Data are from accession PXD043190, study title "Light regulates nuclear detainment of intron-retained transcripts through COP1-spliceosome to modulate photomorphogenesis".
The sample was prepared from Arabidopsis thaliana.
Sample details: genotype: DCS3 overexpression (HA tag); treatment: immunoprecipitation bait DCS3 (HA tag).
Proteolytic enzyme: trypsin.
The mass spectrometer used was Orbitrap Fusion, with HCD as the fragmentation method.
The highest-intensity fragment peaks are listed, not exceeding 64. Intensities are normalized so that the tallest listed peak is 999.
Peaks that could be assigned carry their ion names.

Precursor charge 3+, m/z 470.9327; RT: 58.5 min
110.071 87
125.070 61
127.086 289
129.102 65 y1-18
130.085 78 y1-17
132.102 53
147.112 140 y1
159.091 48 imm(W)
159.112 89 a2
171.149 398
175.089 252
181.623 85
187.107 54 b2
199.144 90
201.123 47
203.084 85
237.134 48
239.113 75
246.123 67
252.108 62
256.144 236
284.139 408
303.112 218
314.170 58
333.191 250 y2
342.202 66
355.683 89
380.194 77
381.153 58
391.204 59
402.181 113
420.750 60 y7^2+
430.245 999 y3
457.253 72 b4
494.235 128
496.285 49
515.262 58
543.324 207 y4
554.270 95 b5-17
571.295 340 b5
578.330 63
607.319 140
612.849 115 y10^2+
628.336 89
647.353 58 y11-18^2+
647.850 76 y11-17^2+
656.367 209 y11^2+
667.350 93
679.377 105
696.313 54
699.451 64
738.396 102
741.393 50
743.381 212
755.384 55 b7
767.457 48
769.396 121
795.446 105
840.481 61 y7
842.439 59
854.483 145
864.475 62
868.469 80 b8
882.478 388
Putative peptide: VSNRNPSLLPWK 0.99
Modified residues: none; Mass error: -1.2 ppm; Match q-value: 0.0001; Measured neutral mass: 1409.776 Da; Order taken from the database: N3-R4, P6-S7